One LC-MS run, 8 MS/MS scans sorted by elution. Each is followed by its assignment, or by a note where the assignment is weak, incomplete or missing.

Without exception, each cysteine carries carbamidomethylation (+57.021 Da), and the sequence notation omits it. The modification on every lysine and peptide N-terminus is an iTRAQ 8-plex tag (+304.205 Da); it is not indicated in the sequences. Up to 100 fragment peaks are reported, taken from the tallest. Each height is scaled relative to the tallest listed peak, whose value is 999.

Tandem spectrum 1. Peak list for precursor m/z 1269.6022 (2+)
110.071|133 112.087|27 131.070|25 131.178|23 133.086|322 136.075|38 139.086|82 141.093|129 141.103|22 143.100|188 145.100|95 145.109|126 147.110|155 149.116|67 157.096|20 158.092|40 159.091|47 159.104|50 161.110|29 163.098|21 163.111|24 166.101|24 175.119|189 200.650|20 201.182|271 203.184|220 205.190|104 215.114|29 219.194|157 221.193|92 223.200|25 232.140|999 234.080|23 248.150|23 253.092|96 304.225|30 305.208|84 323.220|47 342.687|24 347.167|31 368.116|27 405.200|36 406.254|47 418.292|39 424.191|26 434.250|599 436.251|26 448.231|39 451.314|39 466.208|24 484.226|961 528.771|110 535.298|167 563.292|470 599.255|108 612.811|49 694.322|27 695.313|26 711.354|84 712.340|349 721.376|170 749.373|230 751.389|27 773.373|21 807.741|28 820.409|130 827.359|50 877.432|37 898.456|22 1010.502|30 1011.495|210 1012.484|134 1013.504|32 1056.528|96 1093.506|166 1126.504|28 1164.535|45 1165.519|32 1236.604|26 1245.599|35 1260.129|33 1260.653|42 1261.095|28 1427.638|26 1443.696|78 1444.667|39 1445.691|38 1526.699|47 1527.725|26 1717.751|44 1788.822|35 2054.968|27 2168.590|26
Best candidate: EEWAGTDAVFDAIDIN(deam)HDGR via the M+2 peak
Confidence in the match: probable, 90%
Alternative assignments: nothing close
Formula: C103[13C]7H162N29[15N]O39
Bonds covered: 16 of 19
Order not fixed by the main ion series: T6-D7, V9-F10, A12-I13
Annotated peaks: 232.140 = y2, 484.226 = y4, 434.250 = b1, 563.292 = b2, 712.340 = y6, 749.373 = b3, 1011.495 = y9, 175.119 = y1, 721.376 = a3, 535.298 = a2, 1093.506 = b7, 110.071 = Imm-H, 820.409 = b4, 599.255 = y5, 253.092 = internal N(deam)H, 1443.696 = y13, 827.359 = y7, 159.091 = Imm-W, 406.254 = a1, 1164.535 = b8, 158.092 = y1-NH3, 877.432 = b5, 1245.599 = b9-H2O, 347.167 = y3, 215.114 = y2-NH3, 1126.504 = y10, 694.322 = y6-H2O, 368.116 = internal N(deam)HD, 112.087 = Imm-R-NH3, 695.313 = y6-NH3, 466.208 = y4-H2O

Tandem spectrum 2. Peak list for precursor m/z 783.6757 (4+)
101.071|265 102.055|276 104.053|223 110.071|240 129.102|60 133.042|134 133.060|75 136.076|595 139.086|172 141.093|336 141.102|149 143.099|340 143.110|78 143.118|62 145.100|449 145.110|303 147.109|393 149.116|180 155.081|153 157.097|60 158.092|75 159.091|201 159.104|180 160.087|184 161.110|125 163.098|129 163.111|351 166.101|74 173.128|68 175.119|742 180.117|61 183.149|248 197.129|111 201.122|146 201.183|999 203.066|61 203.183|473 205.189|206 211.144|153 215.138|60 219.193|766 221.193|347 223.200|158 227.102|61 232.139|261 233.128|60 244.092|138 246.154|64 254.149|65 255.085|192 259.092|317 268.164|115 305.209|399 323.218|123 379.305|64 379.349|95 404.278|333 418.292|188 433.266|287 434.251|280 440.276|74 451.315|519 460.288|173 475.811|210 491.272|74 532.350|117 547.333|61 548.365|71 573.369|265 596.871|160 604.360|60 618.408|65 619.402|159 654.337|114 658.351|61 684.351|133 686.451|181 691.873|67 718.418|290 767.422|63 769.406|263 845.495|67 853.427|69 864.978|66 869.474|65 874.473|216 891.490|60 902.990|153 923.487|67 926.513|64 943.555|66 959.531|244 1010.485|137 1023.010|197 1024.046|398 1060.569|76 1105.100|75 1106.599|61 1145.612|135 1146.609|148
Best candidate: VNKLEQDQFCISDQEILTLAR via the M+3 peak
Confidence in the match: probable, 90%
Alternative assignments: VNKLEQDQ(deam)FCISDQEILTLAR via the M+2 peak (unlikely, 10%)
Formula: C122[13C]14H226N36[15N]2O43S
Bonds covered: 12 of 20
Order not fixed by the main ion series: N2-K3, Q6-D7, Q8-I11, S12-D13, Q14-E15, T18-L19
Annotated peaks for the leading candidate: 175.119 = y1, 305.209 = cleaved tag, 404.278 = b1, 718.418 = b7 2+, 102.055 = Imm-E, 573.369 = y5, 101.071 = Imm-Q, 475.811 = b3 2+, 686.451 = y6, 460.288 = y4, 596.871 = b5 2+, 1146.609 = y10 isotope, 1145.612 = y10, 133.042 = Imm-C(cam), 532.350 = b4 2+, 158.092 = y1-NH3, 943.555 = y8, 926.513 = y8-NH3, 246.154 = y2

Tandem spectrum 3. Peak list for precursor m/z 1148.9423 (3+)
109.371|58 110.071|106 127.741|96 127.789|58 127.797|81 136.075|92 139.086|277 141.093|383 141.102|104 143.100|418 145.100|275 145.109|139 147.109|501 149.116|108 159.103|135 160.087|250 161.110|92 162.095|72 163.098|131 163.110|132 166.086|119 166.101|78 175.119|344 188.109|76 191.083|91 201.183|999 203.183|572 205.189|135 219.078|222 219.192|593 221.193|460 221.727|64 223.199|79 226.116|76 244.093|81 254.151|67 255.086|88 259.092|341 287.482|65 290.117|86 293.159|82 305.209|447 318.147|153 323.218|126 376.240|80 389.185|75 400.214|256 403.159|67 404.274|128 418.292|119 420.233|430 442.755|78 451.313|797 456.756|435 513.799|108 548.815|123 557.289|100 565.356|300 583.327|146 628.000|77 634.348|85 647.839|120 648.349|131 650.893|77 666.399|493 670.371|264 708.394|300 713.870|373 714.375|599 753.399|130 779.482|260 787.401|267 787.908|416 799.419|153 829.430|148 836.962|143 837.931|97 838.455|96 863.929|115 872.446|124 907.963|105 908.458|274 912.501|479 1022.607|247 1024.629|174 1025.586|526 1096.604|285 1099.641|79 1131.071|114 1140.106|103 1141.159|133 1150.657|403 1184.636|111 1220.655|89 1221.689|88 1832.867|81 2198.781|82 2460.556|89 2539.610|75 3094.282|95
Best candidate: DHLELIASENFTSAAVM(ox)AAQGSVLTNK via the M+3 peak
Confidence in the match: confident, 99%
Alternative assignments: nothing close
Formula: C135[13C]14H245N39[15N]2O49S
Bonds covered: 17 of 26
Order not fixed by the main ion series: S8-N10, S13-A18, G21-V23
Annotated peaks: 451.313 = y1, 714.375 = b10 2+ isotope, 1025.586 = b6, 666.399 = y3, 912.501 = b5, 305.209 = cleaved tag, 456.756 = b5 2+, 420.233 = b1, 787.908 = b11 2+ isotope, 1150.657 = y8, 713.870 = b10 2+, 565.356 = y2, 1096.604 = b7, 908.458 = b14-NH3 2+, 787.401 = b11 2+, 670.371 = b3, 779.482 = y4, 400.214 = b4 2+, 1022.607 = y7, 799.419 = b4, 318.147 = internal AVM(ox), 829.430 = b12-NH3 2+, 583.327 = b8-H2O 2+, 872.446 = b13-H2O 2+, 548.815 = b7 2+, 647.839 = b9-H2O 2+, 110.071 = Imm-H, 907.963 = b14-H2O 2+, 557.289 = b2, 837.931 = b12 2+, 1221.689 = y9, 389.185 = internal AAVM(ox)

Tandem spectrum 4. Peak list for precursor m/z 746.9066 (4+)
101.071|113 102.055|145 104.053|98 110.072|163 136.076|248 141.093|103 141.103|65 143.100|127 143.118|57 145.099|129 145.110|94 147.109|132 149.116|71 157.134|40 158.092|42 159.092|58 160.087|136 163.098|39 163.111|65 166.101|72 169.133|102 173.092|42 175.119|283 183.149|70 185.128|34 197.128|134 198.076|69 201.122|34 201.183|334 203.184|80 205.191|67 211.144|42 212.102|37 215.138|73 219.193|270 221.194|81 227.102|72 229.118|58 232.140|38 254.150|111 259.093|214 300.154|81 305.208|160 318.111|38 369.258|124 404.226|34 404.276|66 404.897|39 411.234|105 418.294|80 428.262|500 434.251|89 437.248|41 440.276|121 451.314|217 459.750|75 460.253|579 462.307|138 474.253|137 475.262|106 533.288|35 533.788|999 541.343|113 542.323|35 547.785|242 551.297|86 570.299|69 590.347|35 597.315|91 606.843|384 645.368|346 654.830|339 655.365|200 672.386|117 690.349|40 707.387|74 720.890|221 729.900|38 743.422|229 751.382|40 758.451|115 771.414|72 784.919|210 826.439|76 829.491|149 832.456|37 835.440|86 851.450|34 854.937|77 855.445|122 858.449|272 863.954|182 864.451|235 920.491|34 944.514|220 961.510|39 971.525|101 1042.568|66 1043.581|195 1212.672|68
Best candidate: KSVCEPMQTGITAIDAMIPVGR via the M+2 peak
Confidence in the match: confident, 99%
Alternative assignments: nothing close
Formula: C114[13C]14H220N34[15N]2O38S3
Bonds covered: 19 of 21
Order not fixed by the main ion series: S2-V3, P19-V20
Annotated peaks: 428.262 = y4, 606.843 = b5 2+, 175.119 = y1, 858.449 = y8, 864.451 = b10 2+ isotope, 743.422 = y7, 720.890 = b7 2+, 784.919 = b8 2+, 655.365 = b6 2+, 863.954 = b10 2+, 102.055 = Imm-E, 462.307 = b3 2+, 369.258 = b1 2+, 855.445 = b10-NH3 2+, 672.386 = y6, 101.071 = Imm-Q, 541.343 = y5, 254.150 = internal PVG, 411.234 = y4-NH3, 971.525 = y9, 104.053 = Imm-M, 835.440 = b9 2+, 300.154 = internal AID, 854.937 = b10-H2O 2+, 826.439 = b9-H2O 2+, 1212.672 = b5, 1042.568 = y10, 158.092 = y1-NH3, 232.140 = y2, 318.111 = internal DAM, 542.323 = b4 2+, 920.491 = b11 2+

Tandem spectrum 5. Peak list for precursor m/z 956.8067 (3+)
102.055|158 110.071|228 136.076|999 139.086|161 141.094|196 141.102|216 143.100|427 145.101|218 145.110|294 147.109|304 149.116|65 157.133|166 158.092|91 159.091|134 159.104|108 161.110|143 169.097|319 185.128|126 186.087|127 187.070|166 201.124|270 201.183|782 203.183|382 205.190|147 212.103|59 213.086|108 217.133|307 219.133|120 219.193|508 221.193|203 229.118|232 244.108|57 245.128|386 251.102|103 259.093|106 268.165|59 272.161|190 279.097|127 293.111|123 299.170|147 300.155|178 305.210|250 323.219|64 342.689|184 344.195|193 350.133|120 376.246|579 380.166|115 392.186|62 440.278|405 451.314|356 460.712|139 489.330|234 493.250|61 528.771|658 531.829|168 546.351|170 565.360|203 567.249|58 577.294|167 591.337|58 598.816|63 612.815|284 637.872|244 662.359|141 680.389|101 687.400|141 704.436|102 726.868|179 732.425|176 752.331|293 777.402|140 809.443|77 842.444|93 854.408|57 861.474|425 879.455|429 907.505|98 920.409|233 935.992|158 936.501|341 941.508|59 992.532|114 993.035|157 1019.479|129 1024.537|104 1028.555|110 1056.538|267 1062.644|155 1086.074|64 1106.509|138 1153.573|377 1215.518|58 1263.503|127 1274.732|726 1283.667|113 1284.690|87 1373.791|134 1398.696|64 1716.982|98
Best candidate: ANHGLSGDPAVEANSYIDYAINALS via the M+2 peak
Confidence in the match: unlikely, 30%
Alternative assignments: ANHGLSGDPAVEANSYIDYAIN(deam)ALS via the M+1 peak (unlikely, 25%); ANHGLSGDPAVEAN(deam)SYIDYAINALS via the M+1 peak (unlikely, 20%); something else (unlikely, 25%)
Annotated peaks for the leading candidate: 136.076 = Imm-Y, 528.771 = b8 2+, 376.246 = b1, 1153.573 = b9, 612.815 = b10 2+, 201.124 = y2-H2O, 1056.538 = b8, 305.210 = cleaved tag, 110.071 = Imm-H, 272.161 = y3-H2O, 342.689 = b4 2+, 726.868 = b12 2+, 300.155 = internal AVE, 577.294 = b9 2+, 102.055 = Imm-E, 299.170 = internal AIN, 662.359 = b11 2+, 350.133 = internal DYA, 219.133 = y2, 941.508 = b7, 268.165 = internal PAV, 854.408 = b15-NH3 2+

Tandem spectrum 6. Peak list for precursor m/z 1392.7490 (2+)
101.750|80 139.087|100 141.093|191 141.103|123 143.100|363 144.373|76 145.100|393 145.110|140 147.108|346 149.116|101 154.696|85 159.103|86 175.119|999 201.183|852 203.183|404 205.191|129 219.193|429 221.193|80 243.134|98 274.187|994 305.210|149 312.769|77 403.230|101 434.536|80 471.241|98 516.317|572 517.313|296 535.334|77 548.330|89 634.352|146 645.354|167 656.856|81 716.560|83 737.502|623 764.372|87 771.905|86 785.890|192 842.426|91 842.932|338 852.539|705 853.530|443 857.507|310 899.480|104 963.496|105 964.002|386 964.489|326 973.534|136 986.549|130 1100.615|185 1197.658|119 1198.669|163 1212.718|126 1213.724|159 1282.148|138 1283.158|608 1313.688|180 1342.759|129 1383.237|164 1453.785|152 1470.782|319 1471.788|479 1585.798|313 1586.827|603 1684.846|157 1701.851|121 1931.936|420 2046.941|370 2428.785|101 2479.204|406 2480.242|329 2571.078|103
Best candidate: KDMVDDEELLELVELEVR via the M+2 peak
Confidence in the match: confident, 99%
Alternative assignments: nothing close
Formula: C107[13C]14H204N28[15N]2O41S
Bonds covered: 13 of 17
Order not fixed by the main ion series: M3-D5, L12-V13
Annotated peaks: 175.119 = y1, 274.187 = y2, 852.539 = b2, 737.502 = b1, 516.317 = y4, 1471.788 = y12 isotope, 964.002 = b11 2+ isotope, 842.932 = b9 2+ isotope, 1470.782 = y12, 857.507 = y7, 645.354 = y5, 1383.237 = p-NH3 2+, 1198.669 = b5 isotope, 1213.724 = y10 isotope, 1453.785 = y12-NH3, 305.210 = cleaved tag, 986.549 = y8, 1212.718 = y10, 1197.658 = b5, 963.496 = b11 2+, 403.230 = y3, 471.241 = internal ELVE, 842.426 = b9 2+

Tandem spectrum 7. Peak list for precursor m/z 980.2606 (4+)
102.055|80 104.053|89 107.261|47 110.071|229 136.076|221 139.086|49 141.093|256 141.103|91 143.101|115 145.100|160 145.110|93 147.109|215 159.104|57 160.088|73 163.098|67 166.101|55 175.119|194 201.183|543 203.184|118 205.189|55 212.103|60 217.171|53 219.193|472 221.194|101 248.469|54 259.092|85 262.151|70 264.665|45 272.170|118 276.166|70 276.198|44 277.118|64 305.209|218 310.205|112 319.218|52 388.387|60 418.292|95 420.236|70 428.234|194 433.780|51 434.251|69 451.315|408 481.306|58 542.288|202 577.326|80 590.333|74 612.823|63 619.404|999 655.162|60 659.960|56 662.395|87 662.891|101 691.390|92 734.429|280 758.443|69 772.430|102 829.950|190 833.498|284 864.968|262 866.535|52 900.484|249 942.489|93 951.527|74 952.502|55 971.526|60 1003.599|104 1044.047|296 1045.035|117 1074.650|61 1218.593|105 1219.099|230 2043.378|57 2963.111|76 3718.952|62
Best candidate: EKPFNVGYNAATGEFSDMFEAGIVDPAK via the M+1 peak
Confidence in the match: probable, 90%
Alternative assignments: nothing close
Formula: C156[13C]21H270N41[15N]3O53S
Bonds covered: 12 of 27
Order not fixed by the main ion series: P3-V6, G7-Y8, N9-A10, T12-E14, F15-A21, G22-I23, P26-A27
Annotated peaks: 619.404 = y3, 451.315 = y1, 1044.047 = b14 2+, 833.498 = y5, 734.429 = y4, 864.968 = b10 2+, 900.484 = b11 2+, 136.076 = Imm-Y, 305.209 = cleaved tag, 310.205 = y3 2+, 1003.599 = y7, 772.430 = b8 2+, 104.053 = Imm-M, 662.395 = b6 2+, 102.055 = Imm-E, 434.251 = b1, 433.780 = b2 2+

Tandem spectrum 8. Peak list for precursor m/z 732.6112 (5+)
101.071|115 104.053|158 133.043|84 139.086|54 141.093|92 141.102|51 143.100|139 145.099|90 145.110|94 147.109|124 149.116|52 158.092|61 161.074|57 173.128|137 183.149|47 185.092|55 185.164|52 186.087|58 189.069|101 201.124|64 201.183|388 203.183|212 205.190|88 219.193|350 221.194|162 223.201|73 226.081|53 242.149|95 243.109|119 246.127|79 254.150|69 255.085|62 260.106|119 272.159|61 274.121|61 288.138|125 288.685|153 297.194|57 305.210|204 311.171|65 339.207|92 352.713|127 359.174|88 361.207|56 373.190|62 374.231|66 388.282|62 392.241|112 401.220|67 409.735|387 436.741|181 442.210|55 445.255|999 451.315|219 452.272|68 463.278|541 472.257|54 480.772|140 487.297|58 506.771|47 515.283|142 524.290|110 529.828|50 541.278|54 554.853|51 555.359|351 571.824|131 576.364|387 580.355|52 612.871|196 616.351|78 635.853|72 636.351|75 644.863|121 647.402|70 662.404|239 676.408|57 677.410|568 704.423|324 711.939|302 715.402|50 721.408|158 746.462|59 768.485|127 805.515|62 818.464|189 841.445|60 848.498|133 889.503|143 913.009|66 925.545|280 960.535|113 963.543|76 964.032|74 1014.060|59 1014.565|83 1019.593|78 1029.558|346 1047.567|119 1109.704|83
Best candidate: SALQNAASIAGMVLTTECIVVDKPEK via the M+1 peak
Confidence in the match: confident, 99%
Alternative assignments: nothing close
Formula: C138[13C]21H273N40[15N]3O49S2
Bonds covered: 20 of 25
Order not fixed by the main ion series: I9-L14
Annotated peaks: 677.410 = y3, 463.278 = b2, 576.364 = b3, 555.359 = y4 2+, 1029.558 = b8-H2O, 704.423 = b4, 711.939 = y7 2+, 662.404 = y6 2+, 451.315 = y1, 305.210 = cleaved tag, 612.871 = y5 2+, 818.464 = b5, 104.053 = Imm-M, 889.503 = b6, 848.498 = y9 2+, 768.485 = y8 2+, 288.138 = internal GMV, 260.106 = internal AGM, 1047.567 = b8, 101.071 = Imm-Q, 960.535 = b7, 392.241 = b1, 242.149 = internal IAG, 339.207 = y3 2+, 359.174 = internal AGMV, 133.043 = Imm-C(cam), 1109.704 = y4, 1014.565 = y12 2+ isotope, 963.543 = y11 2+, 647.402 = internal VDK, 254.150 = internal ASI-H2O, 401.220 = internal GMVL, 913.009 = y10 2+, 373.190 = internal CIV, 272.159 = internal ASI, 1014.060 = y12 2+, 746.462 = internal VVDK, 472.257 = internal CIVV, 580.355 = y2

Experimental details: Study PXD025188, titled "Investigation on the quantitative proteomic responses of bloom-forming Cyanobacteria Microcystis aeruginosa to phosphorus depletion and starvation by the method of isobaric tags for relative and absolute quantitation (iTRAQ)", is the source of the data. The sample originates from Microcystis aeruginosa. Conditions of this sample: strain: FACHB-905; material: cells; medium: BG-11 with varied phosphorus; time: 7 days; mixed conditions: phosphorus 5.4 mg/L (2 replicates), 0.054 mg/L (3 replicates), 0 mg/L (3 replicates); fraction: SCX fraction 10. Protease used: trypsin. Run on Q Exactive HF, fragmented with HCD.